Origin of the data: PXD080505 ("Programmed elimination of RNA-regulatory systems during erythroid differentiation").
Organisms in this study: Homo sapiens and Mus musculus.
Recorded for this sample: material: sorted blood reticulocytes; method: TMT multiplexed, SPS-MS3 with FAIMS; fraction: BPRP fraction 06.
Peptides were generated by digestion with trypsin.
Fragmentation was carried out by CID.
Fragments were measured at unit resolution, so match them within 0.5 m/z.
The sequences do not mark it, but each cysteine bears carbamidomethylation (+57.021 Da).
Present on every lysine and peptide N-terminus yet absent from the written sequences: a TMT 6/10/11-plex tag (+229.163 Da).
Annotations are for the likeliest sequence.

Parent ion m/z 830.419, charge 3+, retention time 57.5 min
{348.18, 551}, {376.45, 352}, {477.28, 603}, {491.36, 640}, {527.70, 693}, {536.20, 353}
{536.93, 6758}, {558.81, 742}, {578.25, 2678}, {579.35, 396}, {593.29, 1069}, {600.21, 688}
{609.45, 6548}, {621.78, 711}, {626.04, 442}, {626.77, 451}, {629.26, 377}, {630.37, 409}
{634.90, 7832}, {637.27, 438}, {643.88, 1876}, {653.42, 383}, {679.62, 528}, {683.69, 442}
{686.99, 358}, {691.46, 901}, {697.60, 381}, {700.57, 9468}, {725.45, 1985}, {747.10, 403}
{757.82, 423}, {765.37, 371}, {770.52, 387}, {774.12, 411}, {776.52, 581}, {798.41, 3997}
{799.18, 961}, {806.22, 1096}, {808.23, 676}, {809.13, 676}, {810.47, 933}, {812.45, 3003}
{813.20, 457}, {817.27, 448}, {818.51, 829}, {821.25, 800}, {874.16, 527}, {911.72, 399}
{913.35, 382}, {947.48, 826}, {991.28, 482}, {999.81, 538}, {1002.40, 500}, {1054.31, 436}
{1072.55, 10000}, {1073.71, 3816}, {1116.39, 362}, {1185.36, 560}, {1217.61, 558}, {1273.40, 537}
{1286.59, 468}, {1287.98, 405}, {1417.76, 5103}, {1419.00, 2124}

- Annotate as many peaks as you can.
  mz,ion
1072.55,y7
700.57,b11-H2O²⁺
536.93,y7²⁺
609.45,b9²⁺
1417.76,b11
1073.71,y7 isotope
812.45,y5
578.25,y3
725.45,y4
643.88,b10-H2O²⁺
593.29,y8²⁺
947.48,b15-H2O²⁺
491.36,y2
1217.61,b9
1002.40,b7
1286.59,b10-H2O
579.35,y3 isotope
913.35,b6-H2O
1116.39,b8
376.45,y1

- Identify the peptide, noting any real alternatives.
  * LQENCGANTSLPYSFSDK (prob. 99%)

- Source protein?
  Flap endonuclease GEN homolog 1 (Gen1, Q8BMI4, Mus musculus), residues 735 to 752.